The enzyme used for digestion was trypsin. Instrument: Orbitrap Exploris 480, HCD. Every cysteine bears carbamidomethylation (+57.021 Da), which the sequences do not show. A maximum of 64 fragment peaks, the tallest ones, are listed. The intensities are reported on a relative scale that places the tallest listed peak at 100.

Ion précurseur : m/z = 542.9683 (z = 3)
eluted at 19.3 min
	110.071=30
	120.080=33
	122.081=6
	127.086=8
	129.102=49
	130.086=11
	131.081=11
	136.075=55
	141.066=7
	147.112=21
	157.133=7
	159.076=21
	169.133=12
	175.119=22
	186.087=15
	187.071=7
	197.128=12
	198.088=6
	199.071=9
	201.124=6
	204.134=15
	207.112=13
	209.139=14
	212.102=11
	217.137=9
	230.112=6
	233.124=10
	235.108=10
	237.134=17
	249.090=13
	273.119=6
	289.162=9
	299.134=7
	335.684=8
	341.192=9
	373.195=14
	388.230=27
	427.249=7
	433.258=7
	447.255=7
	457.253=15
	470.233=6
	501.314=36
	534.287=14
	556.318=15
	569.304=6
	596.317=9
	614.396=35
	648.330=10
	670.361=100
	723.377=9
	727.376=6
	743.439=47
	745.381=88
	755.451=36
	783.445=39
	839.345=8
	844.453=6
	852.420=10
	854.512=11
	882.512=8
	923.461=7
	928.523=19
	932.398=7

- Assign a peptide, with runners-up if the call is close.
  - SRAAAVNIVPNSTGAAK (confidence 0.99)

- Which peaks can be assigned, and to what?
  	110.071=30 none
	120.080=33 none
	122.081=6 none
	127.086=8 none
	129.102=49 y1-H2O
	130.086=11 y1-NH3
	131.081=11 none
	136.075=55 none
	141.066=7 none
	147.112=21 y1
	157.133=7 none
	159.076=21 none
	169.133=12 none
	175.119=22 none
	186.087=15 none
	187.071=7 none
	197.128=12 none
	198.088=6 none
	199.071=9 none
	201.124=6 y2-NH3
	204.134=15 none
	207.112=13 none
	209.139=14 none
	212.102=11 internal-TGA-H2O
	217.137=9 none
	230.112=6 internal-TGA
	233.124=10 none
	235.108=10 none
	237.134=17 none
	249.090=13 none
	273.119=6 none
	289.162=9 none
	299.134=7 internal-PNS
	335.684=8 b7++
	341.192=9 none
	373.195=14 y8++
	388.230=27 none
	427.249=7 none
	433.258=7 none
	447.255=7 y5
	457.253=15 b5
	470.233=6 none
	501.314=36 none
	534.287=14 y6
	556.318=15 b6
	569.304=6 none
	596.317=9 none
	614.396=35 none
	648.330=10 y7
	670.361=100 b7
	723.377=9 none
	727.376=6 y8-H2O
	743.439=47 none
	745.381=88 y8
	755.451=36 a8
	783.445=39 b8
	839.345=8 none
	844.453=6 y9
	852.420=10 none
	854.512=11 a9
	882.512=8 b9
	923.461=7 none
	928.523=19 none
	932.398=7 none

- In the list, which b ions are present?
  b5, b6, b7, b8 and b9.

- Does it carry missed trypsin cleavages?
  Yes: after R2 (1 in all).